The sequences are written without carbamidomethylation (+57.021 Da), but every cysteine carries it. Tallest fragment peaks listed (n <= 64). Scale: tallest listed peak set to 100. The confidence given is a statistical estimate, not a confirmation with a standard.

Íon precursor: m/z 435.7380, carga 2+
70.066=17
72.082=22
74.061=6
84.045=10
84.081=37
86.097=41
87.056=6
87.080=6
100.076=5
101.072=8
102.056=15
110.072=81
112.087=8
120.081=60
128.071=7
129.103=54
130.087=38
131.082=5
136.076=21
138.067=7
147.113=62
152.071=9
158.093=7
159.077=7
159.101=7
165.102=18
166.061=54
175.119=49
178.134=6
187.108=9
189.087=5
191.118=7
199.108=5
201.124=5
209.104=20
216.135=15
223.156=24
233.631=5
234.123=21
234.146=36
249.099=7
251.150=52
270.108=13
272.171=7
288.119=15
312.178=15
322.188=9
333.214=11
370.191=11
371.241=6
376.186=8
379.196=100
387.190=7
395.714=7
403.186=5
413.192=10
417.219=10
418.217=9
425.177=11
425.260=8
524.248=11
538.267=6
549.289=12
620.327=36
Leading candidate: IHASEVSK - near certain
PTMs: none
Formula: C37H63N11O13
Mass error: +0.9 ppm
Explained intensity: 63%
Bond coverage: 6 of 7
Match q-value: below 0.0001
Protein match: rRNA biogenesis protein RRP5 (let-716, Q18038)
Taxon: Caenorhabditis elegans
Order taken from the database: S4-E5
Matched peaks: y7^2 (379.20) | immonium H (110.07) | y1 (147.11) | y1-H2O (129.10) | b2 (251.15) | immonium L/I (86.10) | y1-NH3 (130.09) | immonium K-NH3 (84.08) | y2 (234.15) | y6 (620.33) | a2 (223.16) | immonium V (72.08) | int. HA (209.10) | immonium E (102.06) | int. ASE (288.12) | y2-H2O (216.14) | int. ASE-H2O (270.11) | y5 (549.29) | y3 (333.21) | int. HASE (425.18) | y7-H2O^2 (370.19) | immonium E-H2O (84.05) | b3 (322.19) | int. VS (187.11) | int. AS (159.08) | int. ASEV (387.19) | b5 (538.27) | int. AS-CO (131.08) | int. SEVS (403.19)

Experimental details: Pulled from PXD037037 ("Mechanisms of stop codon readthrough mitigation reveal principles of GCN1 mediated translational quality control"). Species listed for the study: Caenorhabditis elegans and Homo sapiens. Protease for the digest: trypsin. MS2 spectra: HCD, acquired on Q Exactive HF.